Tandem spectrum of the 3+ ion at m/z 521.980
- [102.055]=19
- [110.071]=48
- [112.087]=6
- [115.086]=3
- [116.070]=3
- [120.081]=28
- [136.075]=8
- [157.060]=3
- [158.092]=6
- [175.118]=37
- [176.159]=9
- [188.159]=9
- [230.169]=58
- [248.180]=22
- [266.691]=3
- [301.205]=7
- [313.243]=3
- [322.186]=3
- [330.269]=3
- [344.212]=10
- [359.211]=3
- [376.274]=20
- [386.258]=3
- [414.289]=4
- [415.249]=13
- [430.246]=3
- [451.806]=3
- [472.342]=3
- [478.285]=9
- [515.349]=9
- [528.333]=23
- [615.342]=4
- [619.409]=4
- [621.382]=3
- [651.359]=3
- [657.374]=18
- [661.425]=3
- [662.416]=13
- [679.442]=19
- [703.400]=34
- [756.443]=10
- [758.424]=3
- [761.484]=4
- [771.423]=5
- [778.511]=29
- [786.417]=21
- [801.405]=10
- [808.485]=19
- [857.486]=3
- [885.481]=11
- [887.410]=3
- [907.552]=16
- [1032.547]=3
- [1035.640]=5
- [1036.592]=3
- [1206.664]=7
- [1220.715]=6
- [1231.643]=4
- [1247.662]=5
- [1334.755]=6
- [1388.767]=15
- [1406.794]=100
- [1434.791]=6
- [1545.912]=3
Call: [TMT6plex]-ALNIDEFRK[TMT6plex] (0.99)
PTMs: a TMT 6/10/11-plex tag on the N-terminus and a TMT 6/10/11-plex tag on K9 | Theoretical neutral mass: 1562.9186 Da | Matched intensity: 33% | Bonds covered: 7 of 8
Peak identities: 376.274 is y1, 266.691 is y2++, 679.442 is y3, 808.485 is y4, 1036.592 is y6, 301.205 is b1, 414.289 is b2, 528.333 is b3, 756.443 is b5, 885.481 is b6, 1032.547 is b7, 515.349 is y2-NH3, 662.416 is y3-NH3, 857.486 is a6, 102.055 is E immonium, 112.087 is R-NH3 immonium, 120.081 is F immonium, 230.169 is cleaved tag

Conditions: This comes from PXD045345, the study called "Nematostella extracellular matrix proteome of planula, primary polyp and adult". Derived from Nematostella vectensis. Sample conditions: material: decellularized mesoglea (extracellular matrix). Peptides were generated by digestion with trypsin. Which instrument? Q Exactive.